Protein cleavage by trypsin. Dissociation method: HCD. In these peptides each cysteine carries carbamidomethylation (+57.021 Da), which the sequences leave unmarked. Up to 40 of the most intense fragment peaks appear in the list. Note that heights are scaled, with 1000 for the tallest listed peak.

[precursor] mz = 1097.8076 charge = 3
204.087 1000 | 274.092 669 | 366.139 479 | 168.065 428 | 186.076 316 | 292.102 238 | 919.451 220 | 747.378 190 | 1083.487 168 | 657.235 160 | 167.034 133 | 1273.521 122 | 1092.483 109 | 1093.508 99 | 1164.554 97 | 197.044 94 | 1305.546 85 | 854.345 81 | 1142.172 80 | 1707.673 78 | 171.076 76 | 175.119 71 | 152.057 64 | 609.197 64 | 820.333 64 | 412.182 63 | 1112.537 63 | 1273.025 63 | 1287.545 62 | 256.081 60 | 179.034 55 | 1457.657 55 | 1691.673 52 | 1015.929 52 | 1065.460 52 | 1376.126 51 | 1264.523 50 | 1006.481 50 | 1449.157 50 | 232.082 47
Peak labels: 171.076: b2, 175.119: y1, 747.378: b8, 1083.487: y10, 1273.025: y24++, 1273.521: y24++ isotope, 1691.673: y15
Peptide: GP[Oxidation]P[Oxidation]GHLGVP[Oxidation]GP[Oxidation]QGP[Oxidation]SGQP[Oxidation]GYCDPSSCSAYGVR
Estimated confidence: 35%
Also possible: -